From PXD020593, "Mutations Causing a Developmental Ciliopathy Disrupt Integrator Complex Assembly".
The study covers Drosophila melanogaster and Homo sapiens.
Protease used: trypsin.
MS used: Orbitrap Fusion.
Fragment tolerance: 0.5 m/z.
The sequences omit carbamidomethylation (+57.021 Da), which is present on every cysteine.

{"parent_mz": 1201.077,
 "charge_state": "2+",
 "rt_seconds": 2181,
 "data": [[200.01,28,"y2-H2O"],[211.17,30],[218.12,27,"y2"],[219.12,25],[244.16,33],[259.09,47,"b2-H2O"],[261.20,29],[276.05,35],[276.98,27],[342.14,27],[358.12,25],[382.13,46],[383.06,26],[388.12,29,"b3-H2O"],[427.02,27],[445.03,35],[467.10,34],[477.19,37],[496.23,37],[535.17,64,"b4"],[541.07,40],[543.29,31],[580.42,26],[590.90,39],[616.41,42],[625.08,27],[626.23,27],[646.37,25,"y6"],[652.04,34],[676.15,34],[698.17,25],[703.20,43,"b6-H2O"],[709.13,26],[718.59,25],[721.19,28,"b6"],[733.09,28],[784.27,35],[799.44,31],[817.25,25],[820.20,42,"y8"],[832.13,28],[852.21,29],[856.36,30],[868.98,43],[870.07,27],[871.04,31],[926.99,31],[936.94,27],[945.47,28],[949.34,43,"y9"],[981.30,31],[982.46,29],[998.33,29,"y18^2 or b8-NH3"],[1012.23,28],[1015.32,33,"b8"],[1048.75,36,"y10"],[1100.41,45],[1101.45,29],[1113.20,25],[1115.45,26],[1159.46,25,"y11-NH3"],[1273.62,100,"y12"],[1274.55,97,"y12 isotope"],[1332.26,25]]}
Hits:
  EFEEVSM[+15.9949]FLPQVESSVTDLAK: secure
Modified residues: oxidation on M7 | Calculated monoisotopic mass: 2400.1407 Da | Intensity explained: 32% | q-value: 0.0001 | Species: Drosophila melanogaster | Observed mass: 2400.139 Da